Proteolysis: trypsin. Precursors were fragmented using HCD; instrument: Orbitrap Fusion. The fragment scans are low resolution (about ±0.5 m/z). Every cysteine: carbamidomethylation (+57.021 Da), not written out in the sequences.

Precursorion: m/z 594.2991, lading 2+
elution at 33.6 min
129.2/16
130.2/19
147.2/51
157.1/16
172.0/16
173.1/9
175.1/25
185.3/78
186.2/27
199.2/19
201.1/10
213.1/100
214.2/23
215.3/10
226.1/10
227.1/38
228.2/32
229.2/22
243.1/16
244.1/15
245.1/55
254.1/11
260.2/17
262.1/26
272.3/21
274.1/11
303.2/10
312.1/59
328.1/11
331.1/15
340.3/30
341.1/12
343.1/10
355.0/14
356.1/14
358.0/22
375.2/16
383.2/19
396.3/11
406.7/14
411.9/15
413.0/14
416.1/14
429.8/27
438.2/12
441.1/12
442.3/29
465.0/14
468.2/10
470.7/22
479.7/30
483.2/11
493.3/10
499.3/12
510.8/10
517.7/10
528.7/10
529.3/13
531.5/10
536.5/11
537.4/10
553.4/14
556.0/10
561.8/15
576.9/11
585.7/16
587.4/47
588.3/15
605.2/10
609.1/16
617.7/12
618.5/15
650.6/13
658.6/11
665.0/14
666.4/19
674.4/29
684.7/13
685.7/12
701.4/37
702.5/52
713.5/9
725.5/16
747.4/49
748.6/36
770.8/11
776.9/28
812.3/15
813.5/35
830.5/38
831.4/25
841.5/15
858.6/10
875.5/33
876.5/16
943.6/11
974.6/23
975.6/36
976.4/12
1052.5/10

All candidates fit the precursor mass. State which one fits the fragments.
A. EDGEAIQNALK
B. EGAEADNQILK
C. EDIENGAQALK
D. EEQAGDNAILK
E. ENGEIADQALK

EDIENGAQALK (C). b and y ions matched to peaks: 6 for A, 3 for B, 12 for C, 4 for D and 6 for E.

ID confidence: 99%
Identified fragments:
y1 +K 147.2
y2 +L 260.2
y3 +A 331.1
y6 +GAQ 587.4
y7 +N 701.4
y8 +E 830.5
y9 +I 943.6
b2 +ED 245.1
y1-18 129.2
y4-17 442.3
b2-18 227.1
b3-18 340.3
y6 M+1 588.3
y8 M+1 831.4